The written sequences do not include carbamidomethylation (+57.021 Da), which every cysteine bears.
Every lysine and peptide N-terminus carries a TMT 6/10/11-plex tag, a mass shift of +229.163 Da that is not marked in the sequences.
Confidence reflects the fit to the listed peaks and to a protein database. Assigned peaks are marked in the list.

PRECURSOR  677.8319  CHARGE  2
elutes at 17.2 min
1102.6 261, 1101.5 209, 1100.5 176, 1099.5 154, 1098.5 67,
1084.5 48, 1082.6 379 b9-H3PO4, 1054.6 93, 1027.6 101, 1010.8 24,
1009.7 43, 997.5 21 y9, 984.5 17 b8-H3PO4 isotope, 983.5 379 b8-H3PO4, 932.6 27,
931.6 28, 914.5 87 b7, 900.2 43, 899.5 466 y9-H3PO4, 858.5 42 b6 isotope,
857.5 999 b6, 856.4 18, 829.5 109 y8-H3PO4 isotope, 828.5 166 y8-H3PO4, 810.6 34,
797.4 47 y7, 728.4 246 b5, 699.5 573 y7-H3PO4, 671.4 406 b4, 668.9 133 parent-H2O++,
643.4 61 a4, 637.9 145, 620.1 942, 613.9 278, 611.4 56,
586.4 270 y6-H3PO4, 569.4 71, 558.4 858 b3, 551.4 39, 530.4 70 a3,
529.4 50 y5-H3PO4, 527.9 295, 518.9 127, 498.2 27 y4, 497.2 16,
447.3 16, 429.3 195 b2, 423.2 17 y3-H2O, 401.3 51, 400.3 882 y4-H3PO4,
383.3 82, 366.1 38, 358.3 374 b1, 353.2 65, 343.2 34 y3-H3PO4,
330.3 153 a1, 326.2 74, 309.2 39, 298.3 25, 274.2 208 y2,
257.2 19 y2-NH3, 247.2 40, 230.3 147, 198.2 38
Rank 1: QAEIGEGS(+79.97)VR [almost certain]
Mods: phosphorylation on S8 | Error: -0.0 ppm | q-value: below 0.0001 | Source protein: MAP kinase-activating death domain protein (MADD, Q8WXG6) | Taxon: Homo sapiens | Neutral mass: 1353.649 Da

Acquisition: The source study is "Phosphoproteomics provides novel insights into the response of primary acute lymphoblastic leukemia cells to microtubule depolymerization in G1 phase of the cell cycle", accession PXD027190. Taxonomy: Homo sapiens. Sample details: strain: ALL-5 primary acute lymphoblastic leukemia cells; material: cells (G1 phase, elutriated); health: acute lymphoblastic leukemia; medium: Iscove's Modified Dulbecco's Medium with supplements; extract: phosphopeptide enriched (TiO2 and Fe-NTA). Digestion protease: trypsin. Acquired on Orbitrap Fusion Lumos. MS2 resolution: low (0.5 m/z tolerance).